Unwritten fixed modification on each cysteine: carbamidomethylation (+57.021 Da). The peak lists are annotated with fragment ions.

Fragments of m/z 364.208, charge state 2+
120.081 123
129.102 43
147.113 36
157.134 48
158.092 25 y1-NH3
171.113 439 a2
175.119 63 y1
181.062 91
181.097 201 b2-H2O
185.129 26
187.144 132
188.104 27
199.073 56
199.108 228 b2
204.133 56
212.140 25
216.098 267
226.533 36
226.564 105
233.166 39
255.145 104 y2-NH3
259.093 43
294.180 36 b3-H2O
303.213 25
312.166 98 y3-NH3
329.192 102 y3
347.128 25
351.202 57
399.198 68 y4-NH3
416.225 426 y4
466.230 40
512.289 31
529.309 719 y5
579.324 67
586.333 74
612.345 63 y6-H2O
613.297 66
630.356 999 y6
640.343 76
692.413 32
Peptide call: PTLSGPR 99%
Theoretical neutral mass: 726.4024 Da
Cleavages seen: 5 of 6
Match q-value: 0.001
From protein: Peptide ABC transporter substrate-binding protein (CBS1_06675, A0ABX5QSF3)
Location: 37-43
Protein's organism: Fervidobacterium changbaicum
Precursor neutral mass: 726.401 Da
Order taken from the database: G5-P6

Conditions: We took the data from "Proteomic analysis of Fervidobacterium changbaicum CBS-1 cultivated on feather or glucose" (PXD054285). Origin (species): Fervidobacterium changbaicum. Bead-beating protein extraction, short SDS-PAGE migration, single band excision, cysteine alkylation, trypsin digestion; Exploris 480 data-dependent acquisition, label-free spectral counting. Sample details: strain: CBS-1; genome: CP026721. Peptides were generated by digestion with trypsin. The mass spectrometer was Orbitrap Exploris 480.